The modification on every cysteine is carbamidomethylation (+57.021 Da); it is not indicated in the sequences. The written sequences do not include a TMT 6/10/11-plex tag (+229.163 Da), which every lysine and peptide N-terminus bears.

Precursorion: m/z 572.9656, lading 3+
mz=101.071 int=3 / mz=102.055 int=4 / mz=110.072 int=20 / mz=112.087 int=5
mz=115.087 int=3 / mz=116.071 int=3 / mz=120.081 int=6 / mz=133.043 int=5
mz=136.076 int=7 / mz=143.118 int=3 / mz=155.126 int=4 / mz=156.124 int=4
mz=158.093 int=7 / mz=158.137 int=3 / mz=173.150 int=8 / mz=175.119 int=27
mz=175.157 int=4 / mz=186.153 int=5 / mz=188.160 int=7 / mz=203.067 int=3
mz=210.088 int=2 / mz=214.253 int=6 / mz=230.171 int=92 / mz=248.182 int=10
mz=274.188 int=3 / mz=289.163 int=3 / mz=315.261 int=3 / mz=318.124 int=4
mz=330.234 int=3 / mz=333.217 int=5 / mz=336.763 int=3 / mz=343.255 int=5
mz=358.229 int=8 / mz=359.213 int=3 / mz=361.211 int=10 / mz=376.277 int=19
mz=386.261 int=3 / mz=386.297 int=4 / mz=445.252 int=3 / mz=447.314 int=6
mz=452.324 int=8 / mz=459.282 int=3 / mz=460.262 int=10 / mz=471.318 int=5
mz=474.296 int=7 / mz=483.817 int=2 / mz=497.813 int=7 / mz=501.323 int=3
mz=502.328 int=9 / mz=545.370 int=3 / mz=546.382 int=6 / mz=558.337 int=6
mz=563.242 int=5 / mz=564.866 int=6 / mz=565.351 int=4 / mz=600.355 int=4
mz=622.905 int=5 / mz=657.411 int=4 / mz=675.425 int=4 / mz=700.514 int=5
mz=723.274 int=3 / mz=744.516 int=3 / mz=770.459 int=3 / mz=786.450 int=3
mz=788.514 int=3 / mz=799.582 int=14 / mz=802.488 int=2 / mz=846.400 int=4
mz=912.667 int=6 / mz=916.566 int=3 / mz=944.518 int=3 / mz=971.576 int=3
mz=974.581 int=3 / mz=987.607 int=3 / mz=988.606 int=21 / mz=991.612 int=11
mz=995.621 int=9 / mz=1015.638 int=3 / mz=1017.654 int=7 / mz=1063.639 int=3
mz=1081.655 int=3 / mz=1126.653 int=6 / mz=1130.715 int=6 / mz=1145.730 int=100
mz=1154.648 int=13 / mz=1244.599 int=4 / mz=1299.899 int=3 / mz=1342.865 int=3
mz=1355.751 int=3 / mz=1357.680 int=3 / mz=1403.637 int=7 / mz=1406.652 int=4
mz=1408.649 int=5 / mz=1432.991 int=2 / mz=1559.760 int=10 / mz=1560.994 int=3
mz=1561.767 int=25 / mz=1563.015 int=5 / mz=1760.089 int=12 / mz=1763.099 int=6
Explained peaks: 175.119: y(1), 563.242: y(4), 723.274: y(5), 361.211: b(1), 474.296: b(2), 497.813: b(4)^2+, 1154.648: b(5), 158.093: y(1)-17, 318.124: y(2)-17, 333.217: a(1), 1126.653: a(5), 112.087: immonium R-17, 133.043: immonium C(cam), 136.076: immonium Y, 230.171: tag ion
Match: MIYKCPMCR (0.90)
Calculated mass: 1715.8749 Da; Precursor mass error: +0.0 ppm; Intensity explained: 26%; Backbone bonds with an ion: 5 of 8; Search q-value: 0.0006; Neutral mass: 1715.875 Da; Residues the ladder does not order: Y3-K4, P6-C8

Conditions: Sample source (organism): Homo sapiens. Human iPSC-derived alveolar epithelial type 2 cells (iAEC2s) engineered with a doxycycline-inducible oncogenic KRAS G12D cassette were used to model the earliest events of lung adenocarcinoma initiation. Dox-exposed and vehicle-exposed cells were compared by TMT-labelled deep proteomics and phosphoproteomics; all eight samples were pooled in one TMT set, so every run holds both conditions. Conditions of this sample: strain: iPSC line with NKX2-1 GFP and SFTPC tdTomato reporters; material: iPSC-derived alveolar epithelial type 2 cells; genotype: doxycycline-inducible KRAS G12D in AAVS1; extract: whole proteome; tmt mix: doxycycline vs vehicle. The proteins had been digested by trypsin. Spectra from Q Exactive HF-X. Fragment m/z values are singly charged equivalents where a charge could be assigned, and as recorded otherwise.